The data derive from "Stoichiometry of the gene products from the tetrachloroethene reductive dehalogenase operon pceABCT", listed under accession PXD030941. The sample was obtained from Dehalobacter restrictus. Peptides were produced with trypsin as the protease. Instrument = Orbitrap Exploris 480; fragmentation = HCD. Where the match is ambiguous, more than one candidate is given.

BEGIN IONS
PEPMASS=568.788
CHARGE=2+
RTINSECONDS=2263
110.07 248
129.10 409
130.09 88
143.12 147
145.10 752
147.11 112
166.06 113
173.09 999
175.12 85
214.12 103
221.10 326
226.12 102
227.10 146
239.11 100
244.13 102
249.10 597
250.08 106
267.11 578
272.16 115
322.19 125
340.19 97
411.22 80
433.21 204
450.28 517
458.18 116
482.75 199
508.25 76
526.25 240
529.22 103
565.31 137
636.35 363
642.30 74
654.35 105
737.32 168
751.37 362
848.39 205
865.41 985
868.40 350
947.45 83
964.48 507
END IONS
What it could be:
  TAVNDADFRK (confidence 0.99)
Molecular formula: C48H77N15O17; Calculated monoisotopic mass: 1135.5622 Da; Protein's organism: Dehalobacter restrictus; Precursor neutral mass: 1135.561 Da
Peaks accounted for: 129.10 y1-18 | 130.09 y1-17 | 145.10 a2 | 147.11 y1 | 173.09 b2 | 214.12 internal VN | 272.16 b3 | 433.21 y7^2 | 450.28 y3 | 482.75 y8^2 | 565.31 y4 | 636.35 y5 | 751.37 y6 | 848.39 y7-17 | 865.41 y7 | 947.45 y8-17 | 964.48 y8